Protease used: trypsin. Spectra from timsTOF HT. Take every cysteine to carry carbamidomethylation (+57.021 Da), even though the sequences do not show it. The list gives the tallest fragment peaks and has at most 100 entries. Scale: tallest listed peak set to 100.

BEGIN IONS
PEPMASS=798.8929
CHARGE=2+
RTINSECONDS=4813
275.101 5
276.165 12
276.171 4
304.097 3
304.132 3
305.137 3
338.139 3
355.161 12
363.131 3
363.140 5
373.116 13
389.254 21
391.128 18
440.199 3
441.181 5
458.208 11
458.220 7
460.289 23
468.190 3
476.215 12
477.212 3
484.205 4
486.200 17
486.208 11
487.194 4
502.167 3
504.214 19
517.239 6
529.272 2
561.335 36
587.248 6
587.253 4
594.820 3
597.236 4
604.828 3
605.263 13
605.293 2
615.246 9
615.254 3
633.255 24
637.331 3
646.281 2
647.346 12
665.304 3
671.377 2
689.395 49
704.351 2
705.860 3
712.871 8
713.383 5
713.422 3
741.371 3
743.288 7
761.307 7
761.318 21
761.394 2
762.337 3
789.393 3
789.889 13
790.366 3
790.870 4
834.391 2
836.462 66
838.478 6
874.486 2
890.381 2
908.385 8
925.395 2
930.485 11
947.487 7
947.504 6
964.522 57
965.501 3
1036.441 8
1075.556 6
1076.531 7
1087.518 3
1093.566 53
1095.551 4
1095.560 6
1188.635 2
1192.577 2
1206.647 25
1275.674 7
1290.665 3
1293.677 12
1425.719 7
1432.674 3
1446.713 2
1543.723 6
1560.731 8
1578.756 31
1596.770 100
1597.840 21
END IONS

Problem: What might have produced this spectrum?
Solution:
1. N(+0.98)GMSLEQFQTALTR	firm

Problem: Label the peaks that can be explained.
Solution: 1596.77: precursor, 836.46: y7, 964.52: y8, 1093.57: y9, 689.40: y6, 561.34: y5, 1206.65: y10, 633.26: b6, 460.29: y4, 761.32: b7, 389.25: y3, 504.21: b5, 391.13: b4, 486.20: b5-H2O, 789.89: precursor-H2O^2, 373.12: b4-H2O, 605.26: a6, 1293.68: y11, 276.17: y2, 647.35: y11^2, 476.22: a5, 615.25: b6-H2O, 1036.44: b9, 712.87: y12^2, 908.39: b8, 1275.67: y11-H2O, 947.49: y8-NH3, 1076.53: y9-NH3, 1075.56: y9-H2O, 790.87: precursor-NH3^2+i, 487.19: b5-NH3, 363.13: a4, 594.82: y10-H2O^2, 304.10: b3, 741.37: y13^2, 790.37: precursor-NH3^2, 1188.64: y10-H2O, 704.35: y12-NH3^2, 890.38: b8-H2O, 671.38: y6-H2O

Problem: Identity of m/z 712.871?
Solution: What appears at m/z 712.871 is y12^2, namely the last 12 residues (MSLEQFQTALTR), charge 2+.

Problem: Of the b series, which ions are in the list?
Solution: b3, b4, b5, b6, b7, b8 and b9.